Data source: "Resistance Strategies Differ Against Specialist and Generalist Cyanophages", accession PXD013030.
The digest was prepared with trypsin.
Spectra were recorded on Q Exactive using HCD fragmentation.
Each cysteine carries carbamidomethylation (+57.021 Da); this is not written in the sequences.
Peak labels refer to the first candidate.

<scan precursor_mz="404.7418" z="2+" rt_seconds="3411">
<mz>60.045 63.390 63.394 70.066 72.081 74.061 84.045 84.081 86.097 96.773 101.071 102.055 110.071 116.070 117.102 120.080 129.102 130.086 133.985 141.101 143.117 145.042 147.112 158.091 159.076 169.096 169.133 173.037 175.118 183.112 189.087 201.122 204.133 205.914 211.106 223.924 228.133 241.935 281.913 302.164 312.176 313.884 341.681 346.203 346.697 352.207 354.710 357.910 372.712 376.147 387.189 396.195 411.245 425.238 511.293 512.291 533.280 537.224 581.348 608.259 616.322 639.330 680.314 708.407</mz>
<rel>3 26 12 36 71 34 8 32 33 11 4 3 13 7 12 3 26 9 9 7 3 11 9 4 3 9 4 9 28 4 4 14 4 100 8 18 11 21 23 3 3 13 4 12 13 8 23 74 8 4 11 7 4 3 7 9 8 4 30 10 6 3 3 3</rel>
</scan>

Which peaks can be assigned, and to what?
175.118 [y1 +R]; 312.176 [y2 +H]; 411.245 [y3 +V]; 581.348 [y5 +GL]; 228.133 [b2 +VQ]; 158.091 [y1-NH3]; 346.697 [y6-NH3++]; 211.106 [b2-NH3]; 72.081 [Imm-V]; 84.045 [Imm-Q-NH3]; 86.097 [Imm-L/I]; 101.071 [Imm-Q]; 110.071 [Imm-H]

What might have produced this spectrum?
VQGLVHR (fairly high, 90%)

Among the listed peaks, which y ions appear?
y1, y2, y3 and y5.

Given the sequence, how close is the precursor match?
The computed m/z is 404.7430; the error is therefore -3.1 ppm.

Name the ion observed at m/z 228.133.
The peak at m/z 228.133 is b2: the first 2 residues (VQ), charge 1+.